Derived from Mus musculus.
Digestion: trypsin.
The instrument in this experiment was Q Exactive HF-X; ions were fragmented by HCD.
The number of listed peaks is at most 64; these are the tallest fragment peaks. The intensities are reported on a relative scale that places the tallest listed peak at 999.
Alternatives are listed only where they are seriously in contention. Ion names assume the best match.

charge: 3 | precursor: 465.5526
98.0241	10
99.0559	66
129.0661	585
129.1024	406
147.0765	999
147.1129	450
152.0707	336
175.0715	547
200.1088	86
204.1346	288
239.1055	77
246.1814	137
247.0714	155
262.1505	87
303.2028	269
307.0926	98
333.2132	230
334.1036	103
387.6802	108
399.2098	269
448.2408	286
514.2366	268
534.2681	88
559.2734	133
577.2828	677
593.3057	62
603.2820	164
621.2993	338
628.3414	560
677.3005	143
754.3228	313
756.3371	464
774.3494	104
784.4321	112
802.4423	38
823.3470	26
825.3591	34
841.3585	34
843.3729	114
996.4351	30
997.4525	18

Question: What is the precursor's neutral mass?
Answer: The calculation (m/z − 1.00728) × 3 returns 1393.636 Da.

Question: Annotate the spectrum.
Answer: 262.1505: y2 | 399.2098: y3 | 200.1088: y3 2+ | 514.2366: y4 | 677.3005: y5 | 774.3494: y6 | 387.6802: y6 2+ | 534.2681: b4 | 621.2993: b5 | 996.4351: b8 | 756.3371: y6-H2O | 843.3729: y7-H2O | 593.3057: a5

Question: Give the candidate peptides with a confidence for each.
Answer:
1. YRDVSPYDHSR (prob. 99%)

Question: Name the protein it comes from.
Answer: Tyrosine-protein phosphatase non-receptor type 2 (Ptpn2, Q06180), residues 48 to 58.

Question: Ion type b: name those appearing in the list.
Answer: b4, b5 and b8.

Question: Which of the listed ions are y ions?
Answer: y2, y3, y4, y5 and y6.